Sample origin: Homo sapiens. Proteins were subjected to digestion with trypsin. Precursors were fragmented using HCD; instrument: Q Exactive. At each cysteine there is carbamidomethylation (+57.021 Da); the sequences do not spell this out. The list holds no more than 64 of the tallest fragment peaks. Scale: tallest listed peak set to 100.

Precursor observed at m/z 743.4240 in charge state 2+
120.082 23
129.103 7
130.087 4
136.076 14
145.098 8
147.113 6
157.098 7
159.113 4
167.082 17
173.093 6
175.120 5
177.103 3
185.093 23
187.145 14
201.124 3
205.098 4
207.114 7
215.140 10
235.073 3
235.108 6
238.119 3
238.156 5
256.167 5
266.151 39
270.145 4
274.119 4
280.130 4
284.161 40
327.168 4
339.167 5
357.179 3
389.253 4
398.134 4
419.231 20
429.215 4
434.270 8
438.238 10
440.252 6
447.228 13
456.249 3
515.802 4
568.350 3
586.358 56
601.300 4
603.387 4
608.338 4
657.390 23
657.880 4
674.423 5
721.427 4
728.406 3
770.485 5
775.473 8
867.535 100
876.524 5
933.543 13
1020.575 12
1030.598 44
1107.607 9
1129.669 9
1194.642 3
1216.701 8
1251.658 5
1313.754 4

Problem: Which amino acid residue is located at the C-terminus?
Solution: K = lysine.

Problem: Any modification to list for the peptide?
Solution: No, nothing to report.

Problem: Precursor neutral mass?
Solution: Result 1484.833 Da; calc: (m/z − 1.00728) × 2.

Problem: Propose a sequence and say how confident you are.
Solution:
  TAPSVYPLAPGTALK (confidence 0.99)

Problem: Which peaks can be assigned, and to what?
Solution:
129.103,y1-H2O
130.087,y1-NH3
136.076,imm(Y)
145.098,a2
147.113,y1
157.098,int. PS-CO
167.082,int. PS-H2O
173.093,b2
185.093,int. PS
266.151,int. PSV-H2O
270.145,b3
284.161,int. PSV
327.168,int. APGT
339.167,b4-H2O
357.179,b4
434.270,y9++
438.238,b5-H2O
440.252,int. PGTAL
447.228,int. PSVY
456.249,b5
515.802,y10++
568.350,y6-H2O
586.358,y6
601.300,b6-H2O
657.390,y7
770.485,y8
867.535,y9
1030.598,y10
1129.669,y11
1216.701,y12
1313.754,y13

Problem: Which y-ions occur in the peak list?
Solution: y1, y6, y7, y8, y9, y10, y11, y12 and y13.

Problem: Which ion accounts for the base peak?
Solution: At m/z 867.535: y9, corresponding to the last 9 residues (PLAPGTALK), charge 1+.

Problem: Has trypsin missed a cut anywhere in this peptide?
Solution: Zero.